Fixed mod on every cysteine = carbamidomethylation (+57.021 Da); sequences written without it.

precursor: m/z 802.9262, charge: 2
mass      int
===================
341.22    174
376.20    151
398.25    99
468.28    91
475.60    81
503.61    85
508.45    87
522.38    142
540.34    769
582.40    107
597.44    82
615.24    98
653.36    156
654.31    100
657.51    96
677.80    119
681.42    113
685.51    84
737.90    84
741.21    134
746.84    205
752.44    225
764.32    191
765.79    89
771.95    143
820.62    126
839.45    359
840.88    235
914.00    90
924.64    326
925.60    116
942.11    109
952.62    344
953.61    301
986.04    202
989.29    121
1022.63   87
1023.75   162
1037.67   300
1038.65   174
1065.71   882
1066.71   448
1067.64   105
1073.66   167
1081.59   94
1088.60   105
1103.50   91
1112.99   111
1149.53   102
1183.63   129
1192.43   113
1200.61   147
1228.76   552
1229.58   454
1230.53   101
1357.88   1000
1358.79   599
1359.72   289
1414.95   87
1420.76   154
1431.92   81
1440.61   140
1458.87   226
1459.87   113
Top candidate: [Formyl]-RPWNVASLIYETK 0.75
Measured neutral mass: 1603.838 Da
Peak labels: 468.28 (b3), 522.38 (y4-H2O), 540.34 (y4), 582.40 (b4), 653.36 (y5 or a5), 681.42 (b5), 752.44 (b6), 839.45 (b7), 924.64 (y8), 925.60 (y8 M+1), 952.62 (b8), 1023.75 (y9), 1065.71 (b9), 1066.71 (b9 M+1), 1228.76 (b10), 1229.58 (b10 M+1), 1357.88 (b11), 1358.79 (b11 M+1), 1420.76 (y12), 1458.87 (b12), 1459.87 (b12 M+1)

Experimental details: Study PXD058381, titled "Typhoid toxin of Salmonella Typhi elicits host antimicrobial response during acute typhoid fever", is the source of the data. Organism(s): Homo sapiens. Sample conditions: material: blood plasma, immunodepleted of 14 abundant proteins. enzyme=trypsin. Fragmentation was carried out by CID, with LTQ Orbitrap Elite as the instrument. Fragment tolerance: 0.5 m/z.